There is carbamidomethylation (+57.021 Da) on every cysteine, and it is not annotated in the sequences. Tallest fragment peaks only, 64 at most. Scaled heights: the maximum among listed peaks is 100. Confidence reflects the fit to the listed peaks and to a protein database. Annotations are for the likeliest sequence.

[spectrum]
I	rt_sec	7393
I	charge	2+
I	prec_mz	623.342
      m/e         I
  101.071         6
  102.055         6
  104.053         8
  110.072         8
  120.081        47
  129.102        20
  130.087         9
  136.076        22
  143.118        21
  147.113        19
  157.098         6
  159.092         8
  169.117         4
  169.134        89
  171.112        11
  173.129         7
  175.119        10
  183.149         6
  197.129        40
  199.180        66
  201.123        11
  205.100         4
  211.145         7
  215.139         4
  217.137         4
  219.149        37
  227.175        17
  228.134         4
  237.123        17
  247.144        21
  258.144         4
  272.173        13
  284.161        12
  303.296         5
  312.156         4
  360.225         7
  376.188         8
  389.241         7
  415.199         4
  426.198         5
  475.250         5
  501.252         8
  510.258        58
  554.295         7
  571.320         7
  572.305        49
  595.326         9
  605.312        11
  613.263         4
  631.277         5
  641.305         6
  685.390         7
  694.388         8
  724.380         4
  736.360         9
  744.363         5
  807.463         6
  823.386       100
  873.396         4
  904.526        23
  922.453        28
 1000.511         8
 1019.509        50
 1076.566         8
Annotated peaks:
147.113 y(1)+ +K
389.241 y(3)+ +LE
605.312 y(5)+ +SE
736.360 y(6)+ +M
823.386 y(7)+ +S
922.453 y(8)+ +V
1019.509 y(9)+ +P
510.258 y(9)++
227.175 b(2)+ +LI
129.102 y(1)-H2O+
130.087 y(1)-NH3+
258.144 y(2)-H2O+
501.252 y(4)-NH3+
199.180 a(2)+
284.161 PVS internal
415.199 PVSM internal
631.277 PVSMSE internal
102.055 imm E
104.053 imm M
Leading candidate: LIPVSMSELEK [0.99]
PTMs: none
Theoretical neutral mass: 1244.6686 Da
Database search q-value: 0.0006
Protein match: N(G),N(G)-dimethylarginine dimethylaminohydrolase 1 (DDAH1, O94760)
Neutral mass: 1244.669 Da

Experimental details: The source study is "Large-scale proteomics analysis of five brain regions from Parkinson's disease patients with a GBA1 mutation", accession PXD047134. The origin of the sample is Homo sapiens. Sample conditions: material: brain tissue; clinical group: idiopathic Parkinson's disease. Enzyme: trypsin. MS2 spectra: HCD, acquired on Q Exactive HF.